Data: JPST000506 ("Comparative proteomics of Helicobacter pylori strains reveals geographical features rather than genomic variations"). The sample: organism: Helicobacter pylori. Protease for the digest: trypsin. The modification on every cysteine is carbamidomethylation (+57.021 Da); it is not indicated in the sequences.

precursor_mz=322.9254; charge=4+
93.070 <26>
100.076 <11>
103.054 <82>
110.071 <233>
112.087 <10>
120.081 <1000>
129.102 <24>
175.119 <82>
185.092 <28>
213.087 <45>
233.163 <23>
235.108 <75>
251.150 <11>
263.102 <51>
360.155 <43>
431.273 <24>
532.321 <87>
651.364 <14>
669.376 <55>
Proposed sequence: FPDFIHTQKR [firm]
Modifications: none
Formula: C60H89N17O15
Calculated monoisotopic mass: 1287.6724 Da
Bonds covered: 5 of 9
Protein match: Catalase (katA, P77872)
Location: 142-151
Protein's organism: Helicobacter pylori
Stretches of unproven order: F1-D3, F4-I5, Q8-K9
What each peak is: 110.07 = Imm-H | 112.09 = Imm-R-NH3 | 120.08 = Imm-F | 175.12 = y1 | 185.09 = int(PD-CO) | 213.09 = int(PD) | 235.11 = int(DF-CO) | 251.15 = int(IH) | 263.10 = int(DF) | 360.16 = b3 | 431.27 = y3 | 532.32 = y4 | 651.36 = y5-H2O | 669.38 = y5